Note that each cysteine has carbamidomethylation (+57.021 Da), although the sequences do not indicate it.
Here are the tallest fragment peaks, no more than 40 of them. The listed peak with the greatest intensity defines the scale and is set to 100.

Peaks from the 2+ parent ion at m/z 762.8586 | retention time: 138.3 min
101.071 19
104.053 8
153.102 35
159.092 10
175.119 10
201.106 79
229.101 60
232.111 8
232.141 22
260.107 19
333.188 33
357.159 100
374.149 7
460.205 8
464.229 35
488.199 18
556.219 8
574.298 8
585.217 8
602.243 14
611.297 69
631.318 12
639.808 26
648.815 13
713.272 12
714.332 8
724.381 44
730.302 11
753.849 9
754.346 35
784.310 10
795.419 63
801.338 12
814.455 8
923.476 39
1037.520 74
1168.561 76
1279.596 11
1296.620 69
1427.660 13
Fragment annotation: {"175.119": "y1 +R", "232.141": "y2 +G", "333.188": "y3 +T", "464.229": "y4 +M", "611.297": "y5 +F", "724.381": "y6 +L", "795.419": "y7 +A", "923.476": "y8 +Q", "1037.520": "y9 +N", "1168.561": "y10 +M", "1296.620": "y11 +Q", "648.815": "y11^2+", "1427.660": "y12 +M", "714.332": "y12^2+", "229.101": "b2 +PM", "357.159": "b3 +Q", "488.199": "b4 +M", "602.243": "b5 +N", "730.302": "b6 +Q", "801.338": "b7 +A", "1279.596": "y11-NH3", "639.808": "y11-H2O^2+", "585.217": "b5-NH3", "713.272": "b6-NH3", "784.310": "b7-NH3", "201.106": "a2", "460.205": "a4", "753.849": "prec-H2O^2+", "754.346": "prec-NH3^2+", "232.111": "MQ-CO internal", "260.107": "MQ internal", "374.149": "QMN internal", "101.071": "immonium Q", "104.053": "immonium M"}
Peptide call: PMQMNQALFMTGR
Est. probability: 99%
Lower-ranked matches: none close
Elemental formula: C64H105N19O18S3 | Monoisotopic mass: 1523.7047 Da | Explained intensity: 93% | Backbone bonds with an ion: 12 of 12 | Taxon: Homo sapiens | Neutral mass: 1523.703 Da

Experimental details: Taxonomy: Homo sapiens. Sample details: material: cells; strain: 143B.TK- and its rho0 derivative (mixed); method: SILAC labelling, Q Exactive; silac mix: rho0 cells versus parental 143B.TK- cells. Proteins were digested with trypsin. Tandem mass spectra were obtained by HCD.